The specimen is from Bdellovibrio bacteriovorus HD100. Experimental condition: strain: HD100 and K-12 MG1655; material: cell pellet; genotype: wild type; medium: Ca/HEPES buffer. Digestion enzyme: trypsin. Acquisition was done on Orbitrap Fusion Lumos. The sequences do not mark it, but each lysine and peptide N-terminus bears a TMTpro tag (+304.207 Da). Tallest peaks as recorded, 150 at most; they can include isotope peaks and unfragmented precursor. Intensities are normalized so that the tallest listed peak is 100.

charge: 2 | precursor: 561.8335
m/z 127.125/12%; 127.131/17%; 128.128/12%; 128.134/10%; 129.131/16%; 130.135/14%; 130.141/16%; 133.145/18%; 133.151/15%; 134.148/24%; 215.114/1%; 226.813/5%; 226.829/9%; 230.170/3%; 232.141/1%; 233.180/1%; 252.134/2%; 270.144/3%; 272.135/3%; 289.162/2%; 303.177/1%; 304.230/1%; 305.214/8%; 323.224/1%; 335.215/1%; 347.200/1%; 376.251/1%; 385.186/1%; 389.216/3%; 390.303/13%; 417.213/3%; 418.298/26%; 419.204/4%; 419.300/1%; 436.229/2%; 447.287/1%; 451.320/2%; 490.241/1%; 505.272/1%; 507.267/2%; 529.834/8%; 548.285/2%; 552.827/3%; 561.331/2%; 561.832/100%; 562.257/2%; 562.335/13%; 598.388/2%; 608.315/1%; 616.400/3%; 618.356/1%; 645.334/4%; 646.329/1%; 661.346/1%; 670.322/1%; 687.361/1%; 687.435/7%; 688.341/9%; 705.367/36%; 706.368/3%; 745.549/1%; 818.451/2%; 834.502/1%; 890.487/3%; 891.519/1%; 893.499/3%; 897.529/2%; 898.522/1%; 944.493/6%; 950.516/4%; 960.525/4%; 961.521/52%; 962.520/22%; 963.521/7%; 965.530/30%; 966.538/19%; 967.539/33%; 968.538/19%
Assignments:
  127.125 tag reporter
  127.131 tag reporter
  128.128 tag reporter
  128.134 tag reporter
  129.131 tag reporter
  130.135 tag reporter
  130.141 tag reporter
  133.145 tag reporter
  133.151 tag reporter
  134.148 tag reporter
  215.114 y2-17
  232.141 y2
  252.134 internal-PTA-18
  270.144 internal-PTA
  272.135 y3-17
  289.162 y3
  305.214 cleaved tag
  390.303 a1
  417.213 internal-PTAF
  418.298 b1
  419.204 y4-17
  419.300 b1 isotope
  436.229 y4
  490.241 y5-17
  507.267 y5
  552.827 precursor-18(2+)
  561.832 precursor(2+)
  562.335 precursor(2+) isotope
  598.388 b3-18
  608.315 y6
  616.400 b3
  687.361 y7-18
  687.435 b4
  688.341 y7-17
  705.367 y7
  706.368 y7 isotope
  834.502 b5
  891.519 b6
Best match: IPTAFGGR
Conf.: 99%
Also possible: none
PTMs: only the fixed ones
Formula: C45[13C]7H84N12[15N]2O13
Calculated monoisotopic mass: 1121.6518 Da
Error: +0.6 ppm
Bond coverage: 6 of 7
Protein: Long-chain fatty-acid-CoA ligase (Bd3149, Q6MIK6)
Order not shown by the fragments: G7-R8